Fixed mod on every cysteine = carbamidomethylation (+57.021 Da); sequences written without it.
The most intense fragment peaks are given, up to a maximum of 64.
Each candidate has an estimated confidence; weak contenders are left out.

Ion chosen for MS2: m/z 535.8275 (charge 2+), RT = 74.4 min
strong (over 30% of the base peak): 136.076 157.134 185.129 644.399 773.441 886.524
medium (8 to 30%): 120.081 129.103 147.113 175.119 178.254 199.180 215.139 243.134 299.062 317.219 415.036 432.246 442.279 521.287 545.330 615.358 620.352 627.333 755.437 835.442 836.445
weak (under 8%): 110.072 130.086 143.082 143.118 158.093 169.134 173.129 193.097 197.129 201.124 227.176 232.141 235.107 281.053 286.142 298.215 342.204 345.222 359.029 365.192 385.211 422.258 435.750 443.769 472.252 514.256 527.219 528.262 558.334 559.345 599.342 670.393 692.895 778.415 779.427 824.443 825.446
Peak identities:
ion	m/z
y8	886.52
a2	157.13
y7	773.44
y6	644.40
b2	185.13
y3	317.22
y5	545.33
internal-IE	243.13
internal-IE-CO	215.14
y4	432.25
y1	147.11
y7-H2O	755.44
internal-II-CO	199.18
y1-H2O	129.10
internal-IEV	342.20
b3	298.22
internal-II	227.18
y1-NH3	130.09
internal-IDG	286.14
internal-VIDG	385.21
y8(2+)	443.77
Putative IDs:
1) AIIEVIDGIK (0.99)
Calculated monoisotopic mass: 1069.6383 Da | Intensity explained: 61% | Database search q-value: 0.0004 | Precursor neutral mass: 1069.640 Da | Order not fixed by the main ion series: A1-I2, G8-I9
Likely interfering peptide: HGGIVGVFGYGGGVIGR, 3+, precursor 534.62. Ions: y1 175.12, y2 232.14, y3 345.22, b4 365.19, b6 521.29, y6 558.33, y7 615.36, b7 620.35, b9 824.44, y9 835.44

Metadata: The sample is from Moorella thermoacetica ATCC 39073. Experimental condition: strain: ATCC 39073. Digest: trypsin. For these measurements the instrument was Orbitrap Fusion Lumos and fragmentation was done by HCD.